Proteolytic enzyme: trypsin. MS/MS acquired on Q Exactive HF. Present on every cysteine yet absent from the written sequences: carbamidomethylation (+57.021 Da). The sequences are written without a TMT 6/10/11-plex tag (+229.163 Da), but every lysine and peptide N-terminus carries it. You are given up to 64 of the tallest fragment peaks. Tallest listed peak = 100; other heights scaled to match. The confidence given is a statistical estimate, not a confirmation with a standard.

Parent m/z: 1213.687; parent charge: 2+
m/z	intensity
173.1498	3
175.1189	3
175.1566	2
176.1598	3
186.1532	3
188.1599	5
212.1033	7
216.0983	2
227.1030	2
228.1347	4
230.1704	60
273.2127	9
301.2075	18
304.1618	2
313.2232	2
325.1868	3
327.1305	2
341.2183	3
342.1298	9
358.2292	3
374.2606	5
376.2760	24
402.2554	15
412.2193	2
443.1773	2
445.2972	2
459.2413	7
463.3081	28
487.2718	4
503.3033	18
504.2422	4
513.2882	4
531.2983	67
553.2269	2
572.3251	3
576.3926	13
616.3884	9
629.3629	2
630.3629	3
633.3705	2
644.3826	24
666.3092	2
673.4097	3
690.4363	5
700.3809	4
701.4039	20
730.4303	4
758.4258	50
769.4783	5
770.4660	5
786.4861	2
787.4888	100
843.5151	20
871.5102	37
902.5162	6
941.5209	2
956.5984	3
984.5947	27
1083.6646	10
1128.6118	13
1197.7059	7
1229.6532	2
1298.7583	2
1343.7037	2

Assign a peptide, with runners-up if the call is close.
ATEIGGILVNTPEDPNLSK 0.99

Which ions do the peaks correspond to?
internal PN = 212.1033, internal NT = 216.0983, internal PE = 227.1030, internal NL = 228.1347, tag ion = 230.1704, a1+ = 273.2127, b1+ = 301.2075, internal PNL = 325.1868, internal DPN = 327.1305, internal IGGI = 341.2183, internal PED = 342.1298, a2+ = 374.2606, y1+ = 376.2760, b2+ = 402.2554, internal VNTP = 412.2193, internal TPED = 443.1773, y2-H2O+ = 445.2972, y2+ = 463.3081, a3+ = 503.3033, b3-H2O+ = 513.2882, b3+ = 531.2983, internal PEDPN = 553.2269, y3+ = 576.3926, a4+ = 616.3884, b4+ = 644.3826, internal PEDPNL = 666.3092, y4-NH3+ = 673.4097, y4+ = 690.4363, b5+ = 701.4039, a6+ = 730.4303, b6+ = 758.4258, y5-H2O+ = 769.4783, y5-NH3+ = 770.4660, y5+ = 787.4888, a7+ = 843.5151, b7+ = 871.5102, y6+ = 902.5162, a8+ = 956.5984, b8+ = 984.5947, b9+ = 1083.6646, y8+ = 1128.6118, b10+ = 1197.7059, y9+ = 1229.6532, b11+ = 1298.7583, y10+ = 1343.7037

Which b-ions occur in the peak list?
b1, b2, b3, b4, b5, b6, b7, b8, b9, b10 and b11.

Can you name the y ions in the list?
y1, y2, y3, y4, y5, y6, y8, y9 and y10.